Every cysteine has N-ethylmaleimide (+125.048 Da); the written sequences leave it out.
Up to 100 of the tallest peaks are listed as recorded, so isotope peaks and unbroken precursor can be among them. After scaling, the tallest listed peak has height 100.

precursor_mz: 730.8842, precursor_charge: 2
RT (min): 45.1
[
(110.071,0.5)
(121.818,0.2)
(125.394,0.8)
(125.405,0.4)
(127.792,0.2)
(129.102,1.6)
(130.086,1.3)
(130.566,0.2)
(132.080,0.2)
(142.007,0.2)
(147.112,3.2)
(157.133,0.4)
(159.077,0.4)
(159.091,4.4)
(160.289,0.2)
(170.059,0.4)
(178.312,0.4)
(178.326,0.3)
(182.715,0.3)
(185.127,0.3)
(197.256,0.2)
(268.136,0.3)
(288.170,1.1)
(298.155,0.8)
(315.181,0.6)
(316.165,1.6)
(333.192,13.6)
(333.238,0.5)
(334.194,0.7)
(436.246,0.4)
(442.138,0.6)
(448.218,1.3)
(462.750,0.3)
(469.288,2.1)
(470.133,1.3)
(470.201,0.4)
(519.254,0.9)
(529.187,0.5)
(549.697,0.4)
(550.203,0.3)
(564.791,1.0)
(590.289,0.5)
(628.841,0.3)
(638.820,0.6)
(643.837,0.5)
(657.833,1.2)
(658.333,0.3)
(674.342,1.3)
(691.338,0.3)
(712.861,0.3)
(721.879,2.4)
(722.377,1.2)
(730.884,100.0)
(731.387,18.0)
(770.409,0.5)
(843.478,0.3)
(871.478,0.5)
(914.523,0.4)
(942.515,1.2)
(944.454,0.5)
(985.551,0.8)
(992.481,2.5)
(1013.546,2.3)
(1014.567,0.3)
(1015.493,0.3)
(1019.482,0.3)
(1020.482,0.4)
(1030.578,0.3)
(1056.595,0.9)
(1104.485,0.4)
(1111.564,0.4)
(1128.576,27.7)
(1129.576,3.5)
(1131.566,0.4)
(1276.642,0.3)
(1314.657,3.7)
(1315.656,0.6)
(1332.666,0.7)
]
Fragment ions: y1 = 147.112; y2 = 333.192; y3 = 448.218; y4 = 519.254; y5 = 590.289; y6 = 691.338; y9 = 992.481; y11 = 1276.642; y11 2+ = 638.820; y12 2+ = 674.342; b2 = 185.127; b4 = 469.288; b8 = 871.478; b8 2+ = 436.246; b9 = 942.515; b10 = 1013.546; b11 = 1128.576; b11 2+ = 564.791; b12 = 1314.657; b12 2+ = 657.833; y1-H2O = 129.102; y1-NH3 = 130.086; y2-H2O = 315.181; y2-NH3 = 316.165; y10-NH3 = 1131.566; b9-H2O 2+ = 462.750; b11-NH3 = 1111.564; a2 = 157.133; a8 = 843.478; a9 = 914.523; a10 = 985.551; prec-H2O 2+ = 721.879; prec 2+ = 730.884; immonium W = 159.091; y2 M+1 = 334.194; b12 2+ M+1 = 658.333; prec-H2O 2+ M+1 = 722.377; prec 2+ M+1 = 731.387; b11 M+1 = 1129.576; b12 M+1 = 1315.656
Leading candidate: IAQRPGFTAADWK
Probability: 70%
Also possible: LAQRPGFTAADWK 30%
Leucine and isoleucine cannot be told apart here.
Neutral mass: 1459.754 Da

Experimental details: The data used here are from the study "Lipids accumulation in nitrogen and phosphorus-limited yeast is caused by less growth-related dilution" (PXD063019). Species listed for the study: Yarrowia lipolytica and Rhodotorula toruloides. Conditions of this sample: strain: IFO0880; material: cells; method: label-free data-dependent acquisition, Orbitrap Fusion Lumos. The protein sample was treated with trypsin for digestion. The method of fragmentation was HCD.